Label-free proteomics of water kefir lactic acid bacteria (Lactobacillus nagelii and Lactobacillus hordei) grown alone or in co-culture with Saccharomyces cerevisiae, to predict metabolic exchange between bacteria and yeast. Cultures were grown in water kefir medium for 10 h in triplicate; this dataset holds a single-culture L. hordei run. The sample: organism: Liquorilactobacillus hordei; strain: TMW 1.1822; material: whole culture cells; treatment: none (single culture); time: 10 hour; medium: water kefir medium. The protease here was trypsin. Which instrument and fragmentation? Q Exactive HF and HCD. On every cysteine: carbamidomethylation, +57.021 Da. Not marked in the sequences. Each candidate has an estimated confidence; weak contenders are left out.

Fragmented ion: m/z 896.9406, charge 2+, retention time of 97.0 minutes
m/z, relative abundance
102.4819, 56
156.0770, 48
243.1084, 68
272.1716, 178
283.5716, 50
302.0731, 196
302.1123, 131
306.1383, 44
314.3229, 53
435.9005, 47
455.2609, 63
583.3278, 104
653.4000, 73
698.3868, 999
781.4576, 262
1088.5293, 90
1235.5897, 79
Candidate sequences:
1) LTNQTFFLEEDSVLH, 90%
Chemical formula: C81H121N19O27
Share of listed intensity explained: 11%
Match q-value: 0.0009
Protein: FAD:protein FMN transferase (BSQ49_00480, A0A3Q8C8D7)
Protein positions: 307-321
Residues the ladder does not order: L1-T5, F7-D11, S12-L14
Labelled peaks: y9 1088.5293; y10 1235.5897; y4 455.2609; y1 156.0770